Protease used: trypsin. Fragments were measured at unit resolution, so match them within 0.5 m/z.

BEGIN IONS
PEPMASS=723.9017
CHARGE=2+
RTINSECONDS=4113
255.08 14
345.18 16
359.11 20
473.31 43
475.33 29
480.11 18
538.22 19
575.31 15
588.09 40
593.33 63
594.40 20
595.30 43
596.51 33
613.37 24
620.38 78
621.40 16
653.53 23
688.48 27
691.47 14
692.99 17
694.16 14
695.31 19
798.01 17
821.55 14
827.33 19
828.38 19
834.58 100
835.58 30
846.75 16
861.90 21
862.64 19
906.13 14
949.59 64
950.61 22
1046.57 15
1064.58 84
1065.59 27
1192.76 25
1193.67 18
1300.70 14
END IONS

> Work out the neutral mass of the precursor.
First m/z − 1.00728, then × 2: 1445.789 Da.

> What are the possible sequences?
[+27.9949]-LLQDDITFGLRK
Match confidence: 85%
Not ruled out: -

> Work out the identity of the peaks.
b2+ 255.08; y4+ 473.31; y8++ 475.33; b5-H2O+ 595.30; b5+ 613.37; y5+ 620.38; y5+ 13C 621.40; y11++ 653.53; b7+ 827.33; y7+ 834.58; y7+ 13C 835.58; y8+ 949.59; y8+ 13C 950.61; y9-H2O+ 1046.57; y9+ 1064.58; y9+ 13C 1065.59; y10+ 1192.76; y10+ 13C 1193.67; b11+ 1300.70

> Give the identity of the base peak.
The signal at m/z 834.58 is annotated y7+: the last 7 residues (ITFGLRK), charge 1+.

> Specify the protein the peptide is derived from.
Protein piccolo (Pclo, Q9QYX7, Mus musculus), residues 4164 to 4175 (other genes whose proteins hold it: 1).

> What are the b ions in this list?
b2, b5, b7 and b11.

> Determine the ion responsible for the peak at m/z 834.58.
The peak at m/z 834.58 is the ion y7+, which here means the last 7 residues (ITFGLRK), charge 1+.